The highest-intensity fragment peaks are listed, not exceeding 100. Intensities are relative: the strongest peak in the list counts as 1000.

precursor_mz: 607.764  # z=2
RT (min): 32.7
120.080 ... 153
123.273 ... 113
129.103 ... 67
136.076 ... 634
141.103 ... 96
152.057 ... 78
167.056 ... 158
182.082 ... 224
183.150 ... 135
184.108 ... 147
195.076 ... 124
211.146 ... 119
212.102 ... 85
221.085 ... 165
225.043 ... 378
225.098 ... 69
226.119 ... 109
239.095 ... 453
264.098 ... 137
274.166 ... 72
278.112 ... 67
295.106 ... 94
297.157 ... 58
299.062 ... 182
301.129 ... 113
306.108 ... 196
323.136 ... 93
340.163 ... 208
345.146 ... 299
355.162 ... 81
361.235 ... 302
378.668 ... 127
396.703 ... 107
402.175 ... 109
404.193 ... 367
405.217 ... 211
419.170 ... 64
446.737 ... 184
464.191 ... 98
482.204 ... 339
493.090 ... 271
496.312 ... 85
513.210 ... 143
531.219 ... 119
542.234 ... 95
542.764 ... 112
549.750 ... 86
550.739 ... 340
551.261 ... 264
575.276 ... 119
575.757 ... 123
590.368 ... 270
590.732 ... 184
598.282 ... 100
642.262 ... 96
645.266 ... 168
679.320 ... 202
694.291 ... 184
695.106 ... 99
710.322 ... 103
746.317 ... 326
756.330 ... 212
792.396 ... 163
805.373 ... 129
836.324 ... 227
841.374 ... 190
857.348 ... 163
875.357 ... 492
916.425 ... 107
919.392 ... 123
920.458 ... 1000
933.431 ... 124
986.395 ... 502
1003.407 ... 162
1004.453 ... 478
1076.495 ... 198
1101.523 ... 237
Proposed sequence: NPQETYHYY
How sure: 0.99
Mods: none
Molecular formula: C56H71N13O18
Monoisotopic mass: 1213.5040 Da
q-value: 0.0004
Protein match: Transmembrane 9 superfamily member 1 (TM9SF1, O15321)
Position in protein: 54-62
Precursor neutral mass: 1213.513 Da
Residues the ladder does not order: none
Fragment assignments: Imm-Y at 136.08 | y1 at 182.08 | a2 at 184.11 | b2-17 at 195.08 | b2 at 212.10 | y4^2 at 323.14 | b3 at 340.16 | y2 at 345.15 | internal-PQE at 355.16 | internal-TYH at 402.18 | y3-18 at 464.19 | y3 at 482.20 | internal-ETYH at 531.22 | y8-17^2 at 542.23 | y8^2 at 550.74 | y4 at 645.27 | y5 at 746.32 | internal-PQETYH at 756.33 | y6-18 at 857.35 | y6 at 875.36 | y7-17 at 986.40 | y7 at 1003.41

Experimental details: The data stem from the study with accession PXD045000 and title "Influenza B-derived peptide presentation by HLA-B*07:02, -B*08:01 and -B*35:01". Source species: Homo sapiens. Recorded for this sample: strain: C1R.B*35:01; material: B-lymphoblastoid cells; genotype: transfected with HLA-B*35:01; treatment: uninfected; extract: HLA class I peptides immunopurified with W6/32 antibody; fraction: pool 2. Protease: none. The experiment used Q Exactive as its mass spectrometer.